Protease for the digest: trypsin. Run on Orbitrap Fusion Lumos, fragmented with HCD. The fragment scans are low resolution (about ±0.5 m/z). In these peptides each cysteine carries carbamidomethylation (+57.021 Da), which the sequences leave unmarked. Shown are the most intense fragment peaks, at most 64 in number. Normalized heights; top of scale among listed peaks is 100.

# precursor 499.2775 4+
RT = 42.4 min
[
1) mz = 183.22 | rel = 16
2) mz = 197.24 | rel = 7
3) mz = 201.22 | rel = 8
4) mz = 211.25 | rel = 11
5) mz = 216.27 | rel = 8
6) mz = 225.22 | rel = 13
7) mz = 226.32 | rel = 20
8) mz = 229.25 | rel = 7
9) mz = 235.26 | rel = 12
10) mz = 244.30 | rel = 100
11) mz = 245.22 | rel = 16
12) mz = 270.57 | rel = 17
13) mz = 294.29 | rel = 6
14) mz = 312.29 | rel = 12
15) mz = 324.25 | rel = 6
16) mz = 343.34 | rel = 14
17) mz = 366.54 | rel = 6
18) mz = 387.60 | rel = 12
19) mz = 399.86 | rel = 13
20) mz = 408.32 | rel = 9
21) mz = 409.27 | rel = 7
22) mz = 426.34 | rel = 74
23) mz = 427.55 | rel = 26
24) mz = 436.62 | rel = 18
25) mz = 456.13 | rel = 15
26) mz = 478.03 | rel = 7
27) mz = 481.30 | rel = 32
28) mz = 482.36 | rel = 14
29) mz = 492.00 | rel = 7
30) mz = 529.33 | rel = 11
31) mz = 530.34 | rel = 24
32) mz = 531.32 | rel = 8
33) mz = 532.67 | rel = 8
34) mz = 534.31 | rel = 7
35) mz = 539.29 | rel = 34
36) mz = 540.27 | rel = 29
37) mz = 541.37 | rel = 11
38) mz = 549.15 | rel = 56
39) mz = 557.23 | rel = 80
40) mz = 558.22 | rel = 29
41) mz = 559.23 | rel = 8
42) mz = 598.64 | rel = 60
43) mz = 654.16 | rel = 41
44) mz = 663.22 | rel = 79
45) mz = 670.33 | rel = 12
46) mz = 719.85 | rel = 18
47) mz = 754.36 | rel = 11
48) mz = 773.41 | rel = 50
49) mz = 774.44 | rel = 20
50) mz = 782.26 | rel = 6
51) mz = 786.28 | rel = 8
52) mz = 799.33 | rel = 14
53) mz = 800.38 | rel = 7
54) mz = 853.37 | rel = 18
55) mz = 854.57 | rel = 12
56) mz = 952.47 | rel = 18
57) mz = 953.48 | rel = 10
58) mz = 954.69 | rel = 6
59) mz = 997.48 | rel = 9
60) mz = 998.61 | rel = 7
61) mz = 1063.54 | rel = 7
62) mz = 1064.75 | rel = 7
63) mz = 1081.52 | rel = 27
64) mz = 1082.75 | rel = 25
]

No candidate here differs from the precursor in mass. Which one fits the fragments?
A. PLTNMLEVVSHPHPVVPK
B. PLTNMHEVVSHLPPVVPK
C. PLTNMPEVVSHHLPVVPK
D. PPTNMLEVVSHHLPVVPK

A: PLTNMLEVVSHPHPVVPK.

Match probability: 0.99
Peaks accounted for:
y2 244.30
b5 557.23
y12^2 663.22
b4 426.34
y11^2 598.64
y10^2 549.15
y7 773.41
y5 539.29
b5 M+1 558.22
y7 M+1 774.44
b7 799.33
y3 343.34
b6 670.33
b3 312.29
b2 211.25
y9 or b9 997.48
b7 M+1 800.38
b3-H2O 294.29
b7-NH3 782.26